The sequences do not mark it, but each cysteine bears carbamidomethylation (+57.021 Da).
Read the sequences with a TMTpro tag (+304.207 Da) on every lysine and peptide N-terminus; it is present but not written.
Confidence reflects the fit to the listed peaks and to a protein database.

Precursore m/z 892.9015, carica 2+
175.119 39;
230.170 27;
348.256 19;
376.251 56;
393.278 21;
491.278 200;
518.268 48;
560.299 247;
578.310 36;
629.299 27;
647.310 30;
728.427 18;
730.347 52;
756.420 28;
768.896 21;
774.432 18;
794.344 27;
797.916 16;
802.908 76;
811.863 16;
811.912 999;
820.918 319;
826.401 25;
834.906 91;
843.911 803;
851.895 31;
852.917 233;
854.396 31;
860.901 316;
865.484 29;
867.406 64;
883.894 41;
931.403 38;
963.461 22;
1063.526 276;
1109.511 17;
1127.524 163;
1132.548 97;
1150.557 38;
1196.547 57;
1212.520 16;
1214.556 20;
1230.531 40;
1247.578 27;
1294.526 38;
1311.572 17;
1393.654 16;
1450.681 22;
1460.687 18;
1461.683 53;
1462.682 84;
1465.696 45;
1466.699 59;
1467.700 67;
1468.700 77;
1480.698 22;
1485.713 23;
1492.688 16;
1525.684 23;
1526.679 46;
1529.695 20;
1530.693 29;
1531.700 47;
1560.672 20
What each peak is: 175.119: y1 | 518.268: y4 | 647.310: y5 | 794.344: y6 | 931.403: y7 | 1127.524: y9 | 1294.526: y10 | 376.251: b1 | 491.278: b2 | 854.396: b5 | 629.299: y5-H2O | 730.347: y6-CH4SO | 867.406: y7-CH4SO | 1063.526: y9-CH4SO | 1109.511: y9-H2O | 1196.547: y10-H3PO4 | 1230.531: y10-CH4SO | 1311.572: y11-H3PO4 | 560.299: b3-H3PO4 | 756.420: b5-H3PO4 | 348.256: a1 | 826.401: a5 | 843.911: parent-H3PO4++ | 860.901: parent-CH4SO++ | 883.894: parent-H2O++
Interpretation: ADS[+79.9663]PVHM[+15.9949]EQQSR
Match confidence: very high
Other possibilities: nothing close
Modifications: phosphorylation on S3 and oxidation on M7
Calculated mass: 1783.7885 Da
Error: -0.0 ppm
Share of listed intensity explained: 49%
Species: Homo sapiens
Neutral mass: 1783.788 Da
Order taken from the database: P4-V5, Q9-S11

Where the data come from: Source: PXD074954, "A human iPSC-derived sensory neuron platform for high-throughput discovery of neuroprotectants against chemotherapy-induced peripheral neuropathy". Derived from Homo sapiens. Protease used: trypsin. The mass spectrometer used was Orbitrap Ascend, with HCD as the fragmentation method.